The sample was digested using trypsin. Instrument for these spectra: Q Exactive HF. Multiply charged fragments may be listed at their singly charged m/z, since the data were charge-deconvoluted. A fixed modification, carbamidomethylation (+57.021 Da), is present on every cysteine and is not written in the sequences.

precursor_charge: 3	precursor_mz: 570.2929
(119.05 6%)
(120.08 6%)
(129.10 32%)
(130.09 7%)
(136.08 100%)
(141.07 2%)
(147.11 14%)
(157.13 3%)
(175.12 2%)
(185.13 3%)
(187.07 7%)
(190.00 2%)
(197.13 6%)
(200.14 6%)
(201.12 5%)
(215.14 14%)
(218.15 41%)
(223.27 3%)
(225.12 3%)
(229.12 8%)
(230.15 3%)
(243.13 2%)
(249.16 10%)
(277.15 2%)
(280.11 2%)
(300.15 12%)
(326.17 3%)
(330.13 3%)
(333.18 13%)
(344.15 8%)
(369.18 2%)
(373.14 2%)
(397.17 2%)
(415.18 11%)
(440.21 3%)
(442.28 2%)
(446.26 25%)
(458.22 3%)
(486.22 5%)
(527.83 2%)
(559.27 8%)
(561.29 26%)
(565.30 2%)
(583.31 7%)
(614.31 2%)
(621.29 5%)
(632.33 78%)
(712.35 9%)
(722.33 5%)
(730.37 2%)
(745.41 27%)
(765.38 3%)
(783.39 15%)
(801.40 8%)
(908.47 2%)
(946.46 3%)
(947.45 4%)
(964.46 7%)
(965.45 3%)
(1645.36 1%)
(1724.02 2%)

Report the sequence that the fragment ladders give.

The precursor's neutral mass is 1707.857 Da, given m/z 570.2929 and charge 3+.

The y ions, taken from the C-terminus, build up from water plus a proton (19.018):
y1 147.11: +128.09 = K
y2 218.15: +71.04 = A
y3 333.18: +115.03 = D
y4 446.26: +113.08 = L/I
y5 561.29: +115.03 = D
y6 632.33: +71.04 = A
y7 745.41: +113.08 = L/I
y8 908.47: +163.06 = Y
From: last y ion; to: whole peptide (MH+); difference: 800.39 = residues left unassigned

b ladder, starting at 1.007 for a proton, read from the N-terminus:
b2 243.13: +242.12 = perhaps E + L/I, or K + N (order unknown)
b ion 730.37: +487.24 = residues left unassigned
b ion 801.40: +71.03 = A
b ion 964.46: +163.06 = Y

That gives [gap 242.12][gap 487.24]AYLADLDAK; these steps do not settle the rest. Leu and Ile weigh the same, so both are written L.

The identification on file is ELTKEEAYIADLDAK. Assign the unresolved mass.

The gap of 242.12 is EL, calculated 242.127.
The gap of 487.24 is TKEE, calculated 487.228.
The whole peptide comes to 1707.857 Da, against 1707.857 measured.

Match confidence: 99%
Interpreted peaks: 129.10 = y1-H2O+ | 130.09 = y1-NH3+ | 136.08 = imm(Y) | 147.11 = y1+ | 157.13 = internal IA-CO | 185.13 = internal IA | 187.07 = internal AD | 200.14 = y2-H2O+ | 201.12 = y2-NH3+ | 215.14 = a2+ | 218.15 = y2+ | 225.12 = b2-H2O+ | 229.12 = internal DL | 230.15 = internal TK | 243.13 = b2+ | 249.16 = internal YI-CO | 277.15 = internal YI | 300.15 = internal IAD | 326.17 = b3-H2O+ | 330.13 = internal EEA | 333.18 = y3+ | 344.15 = internal DLD | 415.18 = internal ADLD | 446.26 = y4+ | 458.22 = internal KEEA | 561.29 = y5+ | 583.31 = b5-H2O+ | 614.31 = y6-H2O+ | 632.33 = y6+ | 712.35 = b6-H2O+ | 730.37 = b6+ | 745.41 = y7+ | 783.39 = b7-H2O+ | 801.40 = b7+ | 908.47 = y8+ | 946.46 = b8-H2O+ | 964.46 = b8+